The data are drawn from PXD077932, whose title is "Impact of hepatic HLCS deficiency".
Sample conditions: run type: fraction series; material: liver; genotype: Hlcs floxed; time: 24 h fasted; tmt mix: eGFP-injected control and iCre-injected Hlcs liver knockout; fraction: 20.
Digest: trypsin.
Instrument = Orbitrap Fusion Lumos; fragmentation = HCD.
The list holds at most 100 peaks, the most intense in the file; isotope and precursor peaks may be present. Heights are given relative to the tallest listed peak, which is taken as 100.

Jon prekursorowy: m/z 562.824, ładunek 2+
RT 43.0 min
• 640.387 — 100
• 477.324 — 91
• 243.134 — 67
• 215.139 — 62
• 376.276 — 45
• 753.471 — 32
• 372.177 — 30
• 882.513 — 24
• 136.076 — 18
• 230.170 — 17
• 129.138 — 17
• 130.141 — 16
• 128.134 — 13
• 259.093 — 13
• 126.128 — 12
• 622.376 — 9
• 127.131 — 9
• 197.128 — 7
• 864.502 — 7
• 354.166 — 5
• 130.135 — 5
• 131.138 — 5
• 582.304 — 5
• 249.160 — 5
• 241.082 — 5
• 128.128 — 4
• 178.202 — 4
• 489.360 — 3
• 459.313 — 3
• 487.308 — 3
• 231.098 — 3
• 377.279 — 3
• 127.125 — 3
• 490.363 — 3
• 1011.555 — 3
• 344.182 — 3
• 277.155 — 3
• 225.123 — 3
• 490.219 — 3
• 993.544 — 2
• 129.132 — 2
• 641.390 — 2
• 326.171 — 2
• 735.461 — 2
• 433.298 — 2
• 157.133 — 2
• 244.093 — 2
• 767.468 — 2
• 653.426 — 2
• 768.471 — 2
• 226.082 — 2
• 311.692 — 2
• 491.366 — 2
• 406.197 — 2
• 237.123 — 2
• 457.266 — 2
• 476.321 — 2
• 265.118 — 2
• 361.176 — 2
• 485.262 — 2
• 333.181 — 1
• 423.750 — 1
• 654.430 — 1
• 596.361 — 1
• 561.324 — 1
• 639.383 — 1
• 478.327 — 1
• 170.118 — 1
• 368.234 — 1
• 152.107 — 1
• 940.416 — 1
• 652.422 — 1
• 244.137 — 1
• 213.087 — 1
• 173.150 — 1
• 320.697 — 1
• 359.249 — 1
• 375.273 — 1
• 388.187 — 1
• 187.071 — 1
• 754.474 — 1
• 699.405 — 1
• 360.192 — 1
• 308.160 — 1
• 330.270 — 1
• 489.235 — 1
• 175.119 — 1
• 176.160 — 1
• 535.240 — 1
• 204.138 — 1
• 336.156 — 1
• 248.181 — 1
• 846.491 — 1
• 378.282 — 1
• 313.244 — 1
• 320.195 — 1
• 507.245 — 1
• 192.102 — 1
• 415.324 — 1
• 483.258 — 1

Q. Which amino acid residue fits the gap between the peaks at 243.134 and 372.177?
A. The step is 129.043; glutamate (E) has residue mass 129.043 and matches it.

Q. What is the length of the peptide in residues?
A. Residue count: 7.

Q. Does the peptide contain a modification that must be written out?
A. Yes, record a TMT 6/10/11-plex tag on K7.

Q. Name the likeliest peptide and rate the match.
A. LEELYTK[TMT6plex], probability 99%

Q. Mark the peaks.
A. reporter 126.128, reporter 127.125, reporter 127.131, reporter 128.128, reporter 128.134, reporter 129.132, reporter 129.138, reporter 130.135, reporter 130.141, reporter 131.138, immonium Y 136.076, a2 215.139, b2-H2O 225.123, tag ion 230.170, EE-CO internal 231.098, YT-CO internal 237.123, EE-H2O internal 241.082, b2 243.134, b2 M+1 244.137, LY-CO internal 249.160, EE internal 259.093, YT internal 265.118, LY internal 277.155, a3 344.182, b3-H2O 354.166, y1-NH3 359.249, y4-H2O 2+ 368.234, b3 372.177, y1 376.276, y1 M+1 377.279, y1 M+2 378.282, ELY-H2O internal 388.187, ELY internal 406.197, a4 457.266, y2-H2O 459.313, y2 477.324, y2 M+1 478.327, b4 485.262, ELYT internal 507.245, EELY internal 535.240, y3-H2O 622.376, y3 640.387, y3 M+1 641.390, y4-H2O 735.461, y4 753.471, y4 M+1 754.474, y5-H2O 864.502, y5 882.513, y6-H2O 993.544, y6 1011.555

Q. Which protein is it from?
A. 26S proteasome non-ATPase regulatory subunit 13 (Psmd13, Q9WVJ2), residues 25 to 31.